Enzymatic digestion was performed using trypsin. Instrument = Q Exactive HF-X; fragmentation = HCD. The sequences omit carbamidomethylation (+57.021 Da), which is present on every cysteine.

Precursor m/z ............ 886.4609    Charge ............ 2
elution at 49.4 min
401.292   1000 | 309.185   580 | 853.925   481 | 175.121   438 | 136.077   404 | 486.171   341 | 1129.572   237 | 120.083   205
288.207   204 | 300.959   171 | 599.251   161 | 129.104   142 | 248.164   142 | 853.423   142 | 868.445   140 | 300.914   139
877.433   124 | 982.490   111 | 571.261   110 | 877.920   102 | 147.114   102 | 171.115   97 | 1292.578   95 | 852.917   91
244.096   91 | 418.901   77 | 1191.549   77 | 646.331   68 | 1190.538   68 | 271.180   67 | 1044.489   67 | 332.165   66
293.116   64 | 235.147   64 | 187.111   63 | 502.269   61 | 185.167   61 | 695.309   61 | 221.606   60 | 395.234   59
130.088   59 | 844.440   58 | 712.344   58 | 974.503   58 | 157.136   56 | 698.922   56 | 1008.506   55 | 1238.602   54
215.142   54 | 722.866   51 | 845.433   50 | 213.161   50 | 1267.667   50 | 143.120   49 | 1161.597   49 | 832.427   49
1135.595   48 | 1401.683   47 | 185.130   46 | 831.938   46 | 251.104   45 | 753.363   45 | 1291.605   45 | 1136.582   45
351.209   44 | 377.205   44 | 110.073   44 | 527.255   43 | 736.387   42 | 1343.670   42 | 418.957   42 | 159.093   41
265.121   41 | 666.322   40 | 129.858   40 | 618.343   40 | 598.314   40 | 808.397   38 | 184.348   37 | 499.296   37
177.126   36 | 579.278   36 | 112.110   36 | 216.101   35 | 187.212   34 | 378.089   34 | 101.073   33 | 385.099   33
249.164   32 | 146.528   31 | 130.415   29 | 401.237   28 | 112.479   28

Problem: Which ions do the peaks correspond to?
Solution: y(1) 147.114 | y(2) 248.164 | y(3) 377.205 | y(5) 618.343 | y(7) 868.445 | y(8) 982.490 | y(9) 1129.572 | b(2) 171.115 | y(1)-H2O 129.104 | y(1)-NH3 130.088 | b(6)-NH3 527.255 | a(2) 143.120 | parent-H2O++ 877.433 | parent-NH3++ 877.920 | Q immonium 101.073 | F immonium 120.083 | Y immonium 136.077

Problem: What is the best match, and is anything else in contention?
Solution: LGTTGNVFNSYQLETK
How sure: 99%